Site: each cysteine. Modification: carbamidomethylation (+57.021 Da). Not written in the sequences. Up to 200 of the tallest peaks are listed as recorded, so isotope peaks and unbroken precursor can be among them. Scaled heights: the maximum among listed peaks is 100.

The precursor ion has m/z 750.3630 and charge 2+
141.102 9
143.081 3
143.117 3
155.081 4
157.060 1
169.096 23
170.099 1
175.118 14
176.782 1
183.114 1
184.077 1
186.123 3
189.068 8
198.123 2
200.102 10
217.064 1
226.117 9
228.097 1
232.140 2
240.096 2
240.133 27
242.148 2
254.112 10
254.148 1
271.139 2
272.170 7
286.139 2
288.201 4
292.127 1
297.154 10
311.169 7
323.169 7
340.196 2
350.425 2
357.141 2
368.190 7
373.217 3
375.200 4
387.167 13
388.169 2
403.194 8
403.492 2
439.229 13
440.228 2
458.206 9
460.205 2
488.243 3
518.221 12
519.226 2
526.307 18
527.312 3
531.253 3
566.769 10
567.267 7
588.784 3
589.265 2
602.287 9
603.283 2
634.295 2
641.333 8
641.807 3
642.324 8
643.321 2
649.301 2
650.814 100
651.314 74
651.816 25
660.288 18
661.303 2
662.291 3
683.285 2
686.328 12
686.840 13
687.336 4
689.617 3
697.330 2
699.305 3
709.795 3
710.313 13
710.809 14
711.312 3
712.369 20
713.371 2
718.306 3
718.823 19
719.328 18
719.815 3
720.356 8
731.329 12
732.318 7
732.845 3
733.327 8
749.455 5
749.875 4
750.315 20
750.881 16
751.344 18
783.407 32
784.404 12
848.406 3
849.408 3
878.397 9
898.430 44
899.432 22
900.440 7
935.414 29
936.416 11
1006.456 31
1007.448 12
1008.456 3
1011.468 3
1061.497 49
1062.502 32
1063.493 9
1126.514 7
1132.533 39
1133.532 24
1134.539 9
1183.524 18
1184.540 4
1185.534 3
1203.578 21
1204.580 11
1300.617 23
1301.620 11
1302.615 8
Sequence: GAAPAAYDAADTHLR 99%
Molecular formula: C64H98N20O22
Calculated mass: 1498.7165 Da
Precursor error: -3.3 ppm
Matched intensity: 61%
Backbone bonds with an ion: 12 of 14
Species: Homo sapiens
Stretches of unproven order: G1-A2, T12-H13
Annotation:
internal AP-CO: 141.10
internal AA: 143.08
internal AP: 169.10
internal AP 13C: 170.10
y1: 175.12
b3: 200.10
internal AAP: 240.13
y2: 288.20
b4: 297.15
internal AAPA: 311.17
a5: 340.20
b5: 368.19
internal PAAY: 403.19
b6: 439.23
b6 13C: 440.23
internal PAAYD: 518.22
internal PAAYD 13C: 519.23
y4: 526.31
y4 13C: 527.31
y9(2+): 531.25
y10(2+): 566.77
y10(2+) 13C: 567.27
b7: 602.29
y5: 641.33
y12-H2O(2+): 641.81
y12(2+): 650.81
y12(2+) 13C: 651.31
y12(2+) 13C2: 651.82
y13(2+): 686.33
b8-H2O: 699.31
y6: 712.37
y6 13C: 713.37
y7: 783.41
y7 13C: 784.40
y8: 898.43
y8 13C: 899.43
y8 13C2: 900.44
y9: 1061.50
y9 13C: 1062.50
y10: 1132.53
y10 13C: 1133.53
y10 13C2: 1134.54
y11: 1203.58
y11 13C: 1204.58
y12: 1300.62
y12 13C: 1301.62
y12 13C2: 1302.62

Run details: The sample material stems from Homo sapiens. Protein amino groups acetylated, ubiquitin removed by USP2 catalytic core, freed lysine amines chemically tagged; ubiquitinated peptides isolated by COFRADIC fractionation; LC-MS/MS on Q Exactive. Sample details: run type: fraction series; strain: Jurkat; material: cell lysate; extract: ubiquitinated peptides (COFRADIC enrichment); method: Q Exactive. MS/MS fragmentation: HCD.